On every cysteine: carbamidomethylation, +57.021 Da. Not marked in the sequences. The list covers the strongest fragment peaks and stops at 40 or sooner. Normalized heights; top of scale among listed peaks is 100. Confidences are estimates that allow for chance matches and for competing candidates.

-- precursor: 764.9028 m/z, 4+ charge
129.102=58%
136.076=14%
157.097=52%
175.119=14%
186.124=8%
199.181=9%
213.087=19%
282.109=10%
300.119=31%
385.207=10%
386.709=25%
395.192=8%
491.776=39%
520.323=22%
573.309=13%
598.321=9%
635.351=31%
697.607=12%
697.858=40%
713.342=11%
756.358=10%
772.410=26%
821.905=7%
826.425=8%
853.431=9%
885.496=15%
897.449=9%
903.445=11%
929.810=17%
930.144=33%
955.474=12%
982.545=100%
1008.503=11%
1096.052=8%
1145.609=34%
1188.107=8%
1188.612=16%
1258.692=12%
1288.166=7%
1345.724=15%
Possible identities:
* (carb)-LIPDSIGKDIEKACQSIYPLHDVFVR, 99%
Modifications: carbamylation on the N-terminus
Chemical formula: C137H218N36O41S
Precursor error: +0.7 ppm
Share of listed intensity explained: 81%
Residues whose order the peaks leave open: S5-I6, G7-Q15, V23-V25
Peak labels: a1 at 129.102, Imm-Y at 136.076, b1 at 157.097, y1 at 175.119, int(GK) at 186.124, int(PD) at 213.087, int(PDS-18) at 282.109, int(PDS) at 300.119, y6(2+) at 386.709, y8(2+) at 491.776, y4 at 520.323, y9(2+) at 573.309, int(PDSIGK) at 598.321, y5 at 635.351, y24(4+) at 697.607, y6 at 772.410, y7 at 885.496, y23(3+) at 897.449, y24(3+) at 929.810, y24(3+) isotope at 930.144, y8 at 982.545, y9 at 1145.609, y20(2+) at 1188.107, y20(2+) isotope at 1188.612, y10 at 1258.692, y22(2+) at 1288.166, y11 at 1345.724

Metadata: Origin (species): Homo sapiens. Sample conditions: clinical group: histologically normal; time: fetal; material: testis; extract: basic reversed-phase peptide fractionation; method: basic reversed-phase fractionation, LTQ Orbitrap Elite; fraction: 01. Digest: trypsin. Fragmented by HCD.